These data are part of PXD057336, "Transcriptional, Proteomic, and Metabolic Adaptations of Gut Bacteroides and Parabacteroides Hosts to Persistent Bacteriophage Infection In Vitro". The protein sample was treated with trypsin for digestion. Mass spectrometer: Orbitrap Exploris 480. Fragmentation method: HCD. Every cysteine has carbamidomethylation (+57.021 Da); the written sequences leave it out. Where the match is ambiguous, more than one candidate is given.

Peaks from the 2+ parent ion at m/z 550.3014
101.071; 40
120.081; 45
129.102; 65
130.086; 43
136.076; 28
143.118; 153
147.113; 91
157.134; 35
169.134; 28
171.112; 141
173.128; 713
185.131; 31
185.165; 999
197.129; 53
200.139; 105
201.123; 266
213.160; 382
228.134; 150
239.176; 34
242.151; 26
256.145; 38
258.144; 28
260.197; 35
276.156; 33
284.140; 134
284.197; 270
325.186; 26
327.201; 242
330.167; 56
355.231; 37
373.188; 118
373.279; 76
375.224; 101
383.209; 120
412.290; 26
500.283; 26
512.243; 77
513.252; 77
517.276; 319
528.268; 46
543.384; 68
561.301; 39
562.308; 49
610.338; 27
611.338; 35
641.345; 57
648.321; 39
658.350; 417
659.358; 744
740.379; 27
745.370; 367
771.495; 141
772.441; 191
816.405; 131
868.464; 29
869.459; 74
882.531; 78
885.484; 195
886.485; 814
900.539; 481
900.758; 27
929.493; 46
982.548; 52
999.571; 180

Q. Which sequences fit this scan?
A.
1. GLLAPMPWSK 0.99

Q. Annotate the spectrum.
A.
147.113 → y_1
517.276 → y_4
648.321 → y_5
745.370 → y_6
373.188 → y_6(2+)
816.405 → y_7
929.493 → y_8
171.112 → b_2
284.197 → b_3
355.231 → b_4
129.102 → y_1-18
130.086 → y_1-17
143.118 → a_2
Probable second peptide in the scan: TVEIDGILLK [z=2] - b_2 201.123, y_2 260.197, b_3 330.167, y_3 373.279, y_5 543.384, y_7 771.495, y_8 900.539